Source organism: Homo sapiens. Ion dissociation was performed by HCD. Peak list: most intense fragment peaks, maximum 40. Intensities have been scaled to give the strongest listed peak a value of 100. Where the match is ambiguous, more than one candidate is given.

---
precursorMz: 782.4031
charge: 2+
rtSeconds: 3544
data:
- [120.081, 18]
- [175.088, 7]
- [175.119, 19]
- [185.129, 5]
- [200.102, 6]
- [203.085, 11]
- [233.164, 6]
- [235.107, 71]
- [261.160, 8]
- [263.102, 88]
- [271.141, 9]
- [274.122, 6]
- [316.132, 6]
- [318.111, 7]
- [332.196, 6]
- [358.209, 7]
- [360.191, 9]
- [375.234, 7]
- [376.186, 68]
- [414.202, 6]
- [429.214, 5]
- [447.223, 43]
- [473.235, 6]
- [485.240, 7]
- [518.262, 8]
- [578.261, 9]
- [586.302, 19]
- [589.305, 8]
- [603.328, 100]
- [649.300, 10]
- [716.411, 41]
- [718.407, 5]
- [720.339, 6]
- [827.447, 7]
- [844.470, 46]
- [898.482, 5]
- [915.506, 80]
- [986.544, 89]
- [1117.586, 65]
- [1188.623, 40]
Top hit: N[Deamidated]FLAMAAQLPMSIR (prob. 0.99)
PTMs: deamidation on N1; Elemental formula: C69H114N18O19S2; Share of listed intensity explained: 94%; Taxon: Homo sapiens; Observed mass: 1562.792 Da
Marked peaks:
120.081	imm F
175.088	int. AM-CO
175.119	y(1)
185.129	int. LA
200.102	int. AQ
203.085	int. AM
233.164	int. FL-CO
235.107	a(2)
261.160	int. FL
263.102	b(2)
271.141	int. AAQ
274.122	int. AMA
316.132	int. PMS
332.196	int. FLA
358.209	y(3)-NH3
375.234	y(3)
376.186	b(3)
429.214	b(4)-H2O
447.223	b(4)
578.261	b(5)
586.302	y(5)-NH3
603.328	y(5)
649.300	b(6)
716.411	y(6)
720.339	b(7)
827.447	y(7)-NH3
844.470	y(7)
898.482	y(8)-NH3
915.506	y(8)
986.544	y(9)
1117.586	y(10)
1188.623	y(11)